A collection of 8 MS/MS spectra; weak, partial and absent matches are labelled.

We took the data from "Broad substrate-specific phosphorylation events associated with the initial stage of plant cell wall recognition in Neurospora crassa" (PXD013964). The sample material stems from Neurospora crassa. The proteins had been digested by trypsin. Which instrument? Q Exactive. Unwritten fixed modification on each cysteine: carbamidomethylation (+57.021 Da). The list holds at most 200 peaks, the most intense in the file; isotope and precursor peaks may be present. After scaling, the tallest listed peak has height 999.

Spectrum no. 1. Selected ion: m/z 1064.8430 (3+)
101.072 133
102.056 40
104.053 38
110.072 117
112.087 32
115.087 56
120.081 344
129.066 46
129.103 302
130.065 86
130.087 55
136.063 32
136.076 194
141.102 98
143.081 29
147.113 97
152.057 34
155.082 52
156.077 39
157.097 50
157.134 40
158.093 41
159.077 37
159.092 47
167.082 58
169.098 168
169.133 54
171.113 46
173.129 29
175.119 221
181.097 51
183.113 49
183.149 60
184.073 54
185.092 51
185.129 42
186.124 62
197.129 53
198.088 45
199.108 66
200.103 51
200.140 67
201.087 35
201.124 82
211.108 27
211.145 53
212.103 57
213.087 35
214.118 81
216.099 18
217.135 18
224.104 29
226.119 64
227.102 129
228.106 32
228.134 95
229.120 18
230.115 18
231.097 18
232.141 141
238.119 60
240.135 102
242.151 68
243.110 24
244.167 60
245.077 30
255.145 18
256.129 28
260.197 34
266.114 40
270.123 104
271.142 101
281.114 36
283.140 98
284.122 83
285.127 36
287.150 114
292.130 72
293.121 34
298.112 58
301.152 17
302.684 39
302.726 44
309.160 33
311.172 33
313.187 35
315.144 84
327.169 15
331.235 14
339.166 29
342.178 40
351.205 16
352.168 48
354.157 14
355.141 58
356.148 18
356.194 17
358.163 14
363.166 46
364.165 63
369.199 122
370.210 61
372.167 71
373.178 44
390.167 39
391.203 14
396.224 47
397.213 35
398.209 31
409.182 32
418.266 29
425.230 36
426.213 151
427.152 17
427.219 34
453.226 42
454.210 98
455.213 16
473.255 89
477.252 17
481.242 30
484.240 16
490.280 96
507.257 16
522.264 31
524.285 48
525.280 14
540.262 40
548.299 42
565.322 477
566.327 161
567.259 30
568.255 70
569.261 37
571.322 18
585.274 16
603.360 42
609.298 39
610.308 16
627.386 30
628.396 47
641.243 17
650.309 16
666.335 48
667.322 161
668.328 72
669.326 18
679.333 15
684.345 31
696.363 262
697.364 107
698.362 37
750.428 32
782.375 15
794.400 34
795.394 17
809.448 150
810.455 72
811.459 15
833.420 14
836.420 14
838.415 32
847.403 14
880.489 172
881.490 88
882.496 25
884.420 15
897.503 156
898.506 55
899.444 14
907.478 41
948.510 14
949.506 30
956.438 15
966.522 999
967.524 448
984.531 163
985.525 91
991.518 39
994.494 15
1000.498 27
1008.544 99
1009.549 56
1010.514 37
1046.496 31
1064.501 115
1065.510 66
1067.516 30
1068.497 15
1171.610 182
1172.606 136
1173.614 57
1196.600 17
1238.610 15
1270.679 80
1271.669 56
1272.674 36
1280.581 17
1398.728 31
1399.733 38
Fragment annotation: no assignments
Interpretation: unidentified

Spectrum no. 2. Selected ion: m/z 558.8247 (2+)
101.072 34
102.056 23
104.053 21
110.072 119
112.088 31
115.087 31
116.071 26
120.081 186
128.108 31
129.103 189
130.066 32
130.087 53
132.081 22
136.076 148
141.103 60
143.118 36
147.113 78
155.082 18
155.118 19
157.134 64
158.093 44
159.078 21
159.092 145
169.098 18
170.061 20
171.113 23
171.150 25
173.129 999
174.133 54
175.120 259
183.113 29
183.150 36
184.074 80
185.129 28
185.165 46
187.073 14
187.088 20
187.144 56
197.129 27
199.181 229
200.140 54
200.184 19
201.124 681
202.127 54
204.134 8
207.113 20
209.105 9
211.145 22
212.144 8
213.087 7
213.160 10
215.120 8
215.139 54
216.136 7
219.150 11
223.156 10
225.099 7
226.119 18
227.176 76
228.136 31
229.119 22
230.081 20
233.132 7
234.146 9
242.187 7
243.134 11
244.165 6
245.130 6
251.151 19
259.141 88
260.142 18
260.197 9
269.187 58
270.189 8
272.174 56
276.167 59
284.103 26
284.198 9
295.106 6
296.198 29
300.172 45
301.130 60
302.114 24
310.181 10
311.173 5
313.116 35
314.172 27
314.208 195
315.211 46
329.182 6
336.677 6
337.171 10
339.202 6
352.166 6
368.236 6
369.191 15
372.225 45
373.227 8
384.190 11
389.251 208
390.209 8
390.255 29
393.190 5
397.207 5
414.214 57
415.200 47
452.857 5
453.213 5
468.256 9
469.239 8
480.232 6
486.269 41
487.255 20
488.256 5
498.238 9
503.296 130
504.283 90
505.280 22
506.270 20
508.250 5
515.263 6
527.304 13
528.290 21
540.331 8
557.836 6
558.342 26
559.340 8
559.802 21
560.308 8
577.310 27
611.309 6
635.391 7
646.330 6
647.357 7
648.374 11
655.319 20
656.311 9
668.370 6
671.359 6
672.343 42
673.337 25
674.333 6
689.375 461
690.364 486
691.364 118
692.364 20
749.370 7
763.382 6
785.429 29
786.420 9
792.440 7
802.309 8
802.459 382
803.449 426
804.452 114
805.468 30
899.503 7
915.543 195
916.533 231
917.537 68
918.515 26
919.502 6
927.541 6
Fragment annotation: 175.120 = y1 +R, 276.167 = y2 +T, 690.364 = y5 +ERE, 803.449 = y6 +I, 916.533 = y7 +L, 201.124 = b2 +VT, 314.208 = b3 +L, 158.093 = y1-NH3, 259.141 = y2-NH3, 672.343 = y5-H2O, 673.337 = y5-NH3, 336.677 = y5-H2O++, 337.171 = y5-NH3++, 785.429 = y6-H2O, 786.420 = y6-NH3, 899.503 = y7-NH3, 183.113 = b2-H2O, 296.198 = b3-H2O, 173.129 = a2, 187.144 = int(TL-CO), 197.129 = int(TL-H2O), 199.181 = int(LI-CO), 215.139 = int(TL), 227.176 = int(LI), 243.134 = int(IE), 102.056 = immonium E, 112.088 = immonium R-NH3, 174.133 = a2 isotope, 200.184 = int(LI-CO) isotope, 202.127 = b2 isotope, 260.142 = y2-NH3 isotope, 315.211 = b3 isotope, 691.364 = y5 isotope, 692.364 = y5 2nd isotope, 804.452 = y6 isotope, 917.537 = y7 isotope
Interpretation: VTLIERETR
Conf.: low

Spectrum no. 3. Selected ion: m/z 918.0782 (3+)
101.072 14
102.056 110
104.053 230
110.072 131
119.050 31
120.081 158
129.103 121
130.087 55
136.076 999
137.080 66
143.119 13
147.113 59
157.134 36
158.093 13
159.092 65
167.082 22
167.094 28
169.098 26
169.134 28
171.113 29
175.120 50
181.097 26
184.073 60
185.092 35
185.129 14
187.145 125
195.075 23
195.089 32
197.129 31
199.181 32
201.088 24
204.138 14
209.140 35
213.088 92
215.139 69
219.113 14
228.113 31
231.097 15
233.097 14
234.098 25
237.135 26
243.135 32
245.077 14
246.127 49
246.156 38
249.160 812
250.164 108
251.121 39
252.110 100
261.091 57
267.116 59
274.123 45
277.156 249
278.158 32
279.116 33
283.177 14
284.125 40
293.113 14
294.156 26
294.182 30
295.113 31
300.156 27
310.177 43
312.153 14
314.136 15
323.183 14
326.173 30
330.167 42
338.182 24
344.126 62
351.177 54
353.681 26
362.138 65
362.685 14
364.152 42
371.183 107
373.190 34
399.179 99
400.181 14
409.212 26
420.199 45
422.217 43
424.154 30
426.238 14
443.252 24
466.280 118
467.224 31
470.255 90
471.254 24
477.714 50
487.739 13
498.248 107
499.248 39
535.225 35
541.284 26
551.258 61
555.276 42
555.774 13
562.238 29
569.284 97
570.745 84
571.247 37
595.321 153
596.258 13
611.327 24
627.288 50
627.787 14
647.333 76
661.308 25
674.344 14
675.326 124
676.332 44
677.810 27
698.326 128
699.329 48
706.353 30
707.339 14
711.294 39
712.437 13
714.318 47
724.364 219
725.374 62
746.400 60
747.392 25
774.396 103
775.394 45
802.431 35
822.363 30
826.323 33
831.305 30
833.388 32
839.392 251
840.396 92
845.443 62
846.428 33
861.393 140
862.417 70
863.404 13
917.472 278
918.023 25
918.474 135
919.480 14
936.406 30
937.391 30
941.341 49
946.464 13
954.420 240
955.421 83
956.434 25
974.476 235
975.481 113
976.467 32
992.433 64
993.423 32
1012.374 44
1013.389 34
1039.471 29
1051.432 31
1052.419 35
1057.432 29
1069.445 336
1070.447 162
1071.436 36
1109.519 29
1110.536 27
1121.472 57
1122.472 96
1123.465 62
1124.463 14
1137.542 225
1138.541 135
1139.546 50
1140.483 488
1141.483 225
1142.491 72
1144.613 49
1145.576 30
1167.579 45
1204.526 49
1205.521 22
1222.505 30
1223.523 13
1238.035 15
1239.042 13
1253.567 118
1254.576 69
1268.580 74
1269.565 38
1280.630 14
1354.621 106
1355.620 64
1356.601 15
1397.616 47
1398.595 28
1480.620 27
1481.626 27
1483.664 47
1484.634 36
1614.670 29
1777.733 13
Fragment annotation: no assignments
Interpretation: unknown

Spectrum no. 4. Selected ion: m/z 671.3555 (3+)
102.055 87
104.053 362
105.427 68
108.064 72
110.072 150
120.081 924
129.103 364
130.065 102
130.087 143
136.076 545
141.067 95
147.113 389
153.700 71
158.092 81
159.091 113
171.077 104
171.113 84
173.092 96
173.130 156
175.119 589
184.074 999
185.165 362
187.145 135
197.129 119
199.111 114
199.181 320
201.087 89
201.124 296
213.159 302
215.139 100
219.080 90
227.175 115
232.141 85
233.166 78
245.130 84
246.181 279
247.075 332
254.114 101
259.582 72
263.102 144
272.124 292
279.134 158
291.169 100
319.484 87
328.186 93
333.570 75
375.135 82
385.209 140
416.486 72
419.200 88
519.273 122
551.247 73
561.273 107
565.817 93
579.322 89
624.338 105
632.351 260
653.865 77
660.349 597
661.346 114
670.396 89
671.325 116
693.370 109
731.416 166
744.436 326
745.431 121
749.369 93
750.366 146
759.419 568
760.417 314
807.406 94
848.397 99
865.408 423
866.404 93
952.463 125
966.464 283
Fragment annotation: no assignments
Interpretation: unknown

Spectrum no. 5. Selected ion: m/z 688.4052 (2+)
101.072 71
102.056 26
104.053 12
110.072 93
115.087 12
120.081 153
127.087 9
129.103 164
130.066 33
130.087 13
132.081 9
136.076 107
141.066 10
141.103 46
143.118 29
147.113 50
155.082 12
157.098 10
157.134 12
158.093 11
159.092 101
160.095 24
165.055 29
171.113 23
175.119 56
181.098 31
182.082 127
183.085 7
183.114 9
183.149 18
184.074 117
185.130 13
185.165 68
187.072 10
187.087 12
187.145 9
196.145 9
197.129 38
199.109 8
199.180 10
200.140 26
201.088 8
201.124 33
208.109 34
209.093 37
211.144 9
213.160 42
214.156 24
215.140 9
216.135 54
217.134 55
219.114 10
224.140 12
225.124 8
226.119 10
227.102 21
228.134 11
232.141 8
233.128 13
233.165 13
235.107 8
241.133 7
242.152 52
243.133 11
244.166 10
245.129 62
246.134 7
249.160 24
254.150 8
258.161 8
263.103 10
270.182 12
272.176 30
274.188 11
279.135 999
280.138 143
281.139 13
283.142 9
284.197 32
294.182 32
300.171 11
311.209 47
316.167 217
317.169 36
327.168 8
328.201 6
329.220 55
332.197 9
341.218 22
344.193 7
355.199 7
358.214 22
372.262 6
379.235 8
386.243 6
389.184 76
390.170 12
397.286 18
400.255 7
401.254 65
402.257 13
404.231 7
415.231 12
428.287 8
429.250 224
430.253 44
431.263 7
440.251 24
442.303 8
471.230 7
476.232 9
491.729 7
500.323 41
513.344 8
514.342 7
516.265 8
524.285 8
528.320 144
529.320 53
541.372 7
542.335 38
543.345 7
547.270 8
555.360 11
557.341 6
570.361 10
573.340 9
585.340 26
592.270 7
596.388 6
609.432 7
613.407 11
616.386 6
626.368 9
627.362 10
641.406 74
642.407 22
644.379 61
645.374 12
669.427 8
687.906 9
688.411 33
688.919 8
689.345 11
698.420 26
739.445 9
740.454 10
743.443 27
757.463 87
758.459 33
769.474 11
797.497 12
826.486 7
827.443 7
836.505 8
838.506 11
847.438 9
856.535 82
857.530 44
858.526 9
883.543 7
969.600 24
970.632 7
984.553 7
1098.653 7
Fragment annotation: no assignments
Interpretation: not identified

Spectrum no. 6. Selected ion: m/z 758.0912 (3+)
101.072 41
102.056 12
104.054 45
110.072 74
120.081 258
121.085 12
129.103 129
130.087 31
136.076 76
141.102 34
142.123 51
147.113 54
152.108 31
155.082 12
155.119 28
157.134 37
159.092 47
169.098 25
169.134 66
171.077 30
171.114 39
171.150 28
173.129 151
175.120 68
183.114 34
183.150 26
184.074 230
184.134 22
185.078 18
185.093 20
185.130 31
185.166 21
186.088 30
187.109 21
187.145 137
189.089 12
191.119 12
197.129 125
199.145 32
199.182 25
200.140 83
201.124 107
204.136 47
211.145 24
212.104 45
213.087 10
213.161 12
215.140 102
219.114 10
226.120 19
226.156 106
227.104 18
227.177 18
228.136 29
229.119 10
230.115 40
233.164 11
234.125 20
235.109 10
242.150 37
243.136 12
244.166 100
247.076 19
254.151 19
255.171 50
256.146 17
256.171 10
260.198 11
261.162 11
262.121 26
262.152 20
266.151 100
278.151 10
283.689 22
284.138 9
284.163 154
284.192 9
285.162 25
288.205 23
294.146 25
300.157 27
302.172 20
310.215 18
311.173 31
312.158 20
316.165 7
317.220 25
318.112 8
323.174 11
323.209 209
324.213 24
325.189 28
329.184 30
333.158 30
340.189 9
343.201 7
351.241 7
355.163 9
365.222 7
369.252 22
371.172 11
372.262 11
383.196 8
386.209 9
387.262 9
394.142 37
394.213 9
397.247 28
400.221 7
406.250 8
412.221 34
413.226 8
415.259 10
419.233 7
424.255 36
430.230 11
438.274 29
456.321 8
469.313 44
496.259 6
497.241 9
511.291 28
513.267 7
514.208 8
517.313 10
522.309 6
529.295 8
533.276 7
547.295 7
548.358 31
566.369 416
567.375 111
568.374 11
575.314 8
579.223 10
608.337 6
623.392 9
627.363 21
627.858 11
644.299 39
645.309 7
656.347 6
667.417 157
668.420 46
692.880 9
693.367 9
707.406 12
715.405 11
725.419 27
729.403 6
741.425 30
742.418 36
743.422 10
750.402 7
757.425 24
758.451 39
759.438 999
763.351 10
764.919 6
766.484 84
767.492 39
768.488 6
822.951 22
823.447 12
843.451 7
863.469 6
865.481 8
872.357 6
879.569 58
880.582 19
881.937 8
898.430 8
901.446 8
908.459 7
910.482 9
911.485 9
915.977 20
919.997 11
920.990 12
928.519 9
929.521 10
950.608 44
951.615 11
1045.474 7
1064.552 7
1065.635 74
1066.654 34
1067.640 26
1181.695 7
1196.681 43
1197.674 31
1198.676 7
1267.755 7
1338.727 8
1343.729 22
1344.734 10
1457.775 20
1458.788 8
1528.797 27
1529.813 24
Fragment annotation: no assignments
Interpretation: no reliable match

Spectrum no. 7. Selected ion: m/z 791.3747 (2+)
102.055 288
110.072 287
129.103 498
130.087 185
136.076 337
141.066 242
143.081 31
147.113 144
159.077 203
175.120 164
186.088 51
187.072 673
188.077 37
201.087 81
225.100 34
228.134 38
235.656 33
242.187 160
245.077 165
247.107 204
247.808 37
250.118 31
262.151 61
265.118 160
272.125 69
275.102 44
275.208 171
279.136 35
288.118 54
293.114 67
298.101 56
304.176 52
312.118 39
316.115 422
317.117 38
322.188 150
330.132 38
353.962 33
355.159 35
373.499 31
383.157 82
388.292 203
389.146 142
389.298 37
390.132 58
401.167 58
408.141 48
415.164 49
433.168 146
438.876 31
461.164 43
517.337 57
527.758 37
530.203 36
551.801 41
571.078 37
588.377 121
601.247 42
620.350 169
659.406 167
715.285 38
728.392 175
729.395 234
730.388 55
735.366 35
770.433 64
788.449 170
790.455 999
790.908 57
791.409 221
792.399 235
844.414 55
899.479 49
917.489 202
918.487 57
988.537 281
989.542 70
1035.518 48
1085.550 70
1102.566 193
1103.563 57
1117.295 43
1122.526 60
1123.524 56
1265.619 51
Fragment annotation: no assignments
Interpretation: not identified

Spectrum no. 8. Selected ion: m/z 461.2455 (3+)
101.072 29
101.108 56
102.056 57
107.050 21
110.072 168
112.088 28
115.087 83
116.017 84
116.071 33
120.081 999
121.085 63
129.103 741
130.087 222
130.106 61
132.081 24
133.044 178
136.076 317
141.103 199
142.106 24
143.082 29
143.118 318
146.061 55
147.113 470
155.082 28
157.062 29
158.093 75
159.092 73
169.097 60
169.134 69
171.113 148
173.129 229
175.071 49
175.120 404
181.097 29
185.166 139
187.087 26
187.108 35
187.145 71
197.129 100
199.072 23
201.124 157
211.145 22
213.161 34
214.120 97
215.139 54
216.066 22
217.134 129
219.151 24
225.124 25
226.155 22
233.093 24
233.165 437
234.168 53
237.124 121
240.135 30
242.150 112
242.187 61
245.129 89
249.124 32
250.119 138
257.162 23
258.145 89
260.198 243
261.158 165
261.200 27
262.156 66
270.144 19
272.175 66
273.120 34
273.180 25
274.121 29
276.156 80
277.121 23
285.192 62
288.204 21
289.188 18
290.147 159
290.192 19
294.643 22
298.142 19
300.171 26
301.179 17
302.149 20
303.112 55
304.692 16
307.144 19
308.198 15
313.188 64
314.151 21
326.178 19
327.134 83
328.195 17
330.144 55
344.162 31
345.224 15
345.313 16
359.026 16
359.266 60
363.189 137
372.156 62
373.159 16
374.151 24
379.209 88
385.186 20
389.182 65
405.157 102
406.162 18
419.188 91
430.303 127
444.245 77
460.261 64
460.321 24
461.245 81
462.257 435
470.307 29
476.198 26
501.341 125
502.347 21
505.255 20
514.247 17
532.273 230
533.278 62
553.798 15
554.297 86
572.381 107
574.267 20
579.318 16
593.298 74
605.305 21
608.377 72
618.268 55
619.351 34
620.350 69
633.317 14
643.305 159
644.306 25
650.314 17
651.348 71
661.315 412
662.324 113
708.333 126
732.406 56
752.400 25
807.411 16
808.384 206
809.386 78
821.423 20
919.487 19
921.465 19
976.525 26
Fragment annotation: 147.113 = y1 +K, 260.198 = y2 +L, 359.266 = y3 +V, 430.303 = y4 +A, 501.341 = y5 +A, 572.381 = y6 +A, 732.406 = y7 +C, 976.525 = y9 +PF, 129.103 = y1-H2O, 130.087 = y1-NH3, 242.187 = y2-H2O, 389.182 = b3-NH3, 250.119 = a2, 214.120 = int(AAA), 242.150 = int(AAV), 303.112 = int(CAA), 313.188 = int(AAAV), 374.151 = int(CAAA), 405.157 = int(PFC), 476.198 = int(PFCA), 618.268 = int(PFCAAA), 101.108 = immonium K, 120.081 = immonium F, 133.044 = immonium C(cam), 136.076 = immonium Y, 121.085 = immonium F isotope, 130.106 = y1-H2O isotope, 261.200 = y2 isotope, 406.162 = int(PFC) isotope, 502.347 = y5 isotope
Interpretation: NYKPFCAAAVLK
Conf.: very high
Matched intensity: 36%
Species: Neurospora crassa
Order taken from the database: N1-K3, P4-F5